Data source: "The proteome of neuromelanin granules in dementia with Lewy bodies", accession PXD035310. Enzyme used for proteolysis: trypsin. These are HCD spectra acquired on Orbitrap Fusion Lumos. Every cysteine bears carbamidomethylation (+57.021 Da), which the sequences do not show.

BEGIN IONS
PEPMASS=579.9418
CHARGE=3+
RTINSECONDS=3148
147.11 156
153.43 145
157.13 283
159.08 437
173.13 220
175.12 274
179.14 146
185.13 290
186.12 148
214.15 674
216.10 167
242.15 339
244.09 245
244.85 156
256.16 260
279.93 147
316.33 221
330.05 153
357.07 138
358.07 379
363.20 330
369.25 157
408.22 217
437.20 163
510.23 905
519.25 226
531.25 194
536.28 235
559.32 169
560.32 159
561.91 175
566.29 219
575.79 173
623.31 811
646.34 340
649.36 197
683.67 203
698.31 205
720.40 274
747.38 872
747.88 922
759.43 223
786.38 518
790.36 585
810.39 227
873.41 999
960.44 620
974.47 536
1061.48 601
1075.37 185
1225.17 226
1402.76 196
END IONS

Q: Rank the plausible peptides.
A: SAYGGLQTSSYLM(+15.99)STR
Match confidence: 99%

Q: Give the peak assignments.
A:
ion	m/z
b(2)	159.08
y(1)	175.12
y(3)	363.20
y(7)²⁺	437.20
y(4)	510.23
y(9)²⁺	531.25
y(5)-CH4SO	559.32
y(5)	623.31
y(6)	786.38
y(7)	873.41
y(8)	960.44
y(9)	1061.48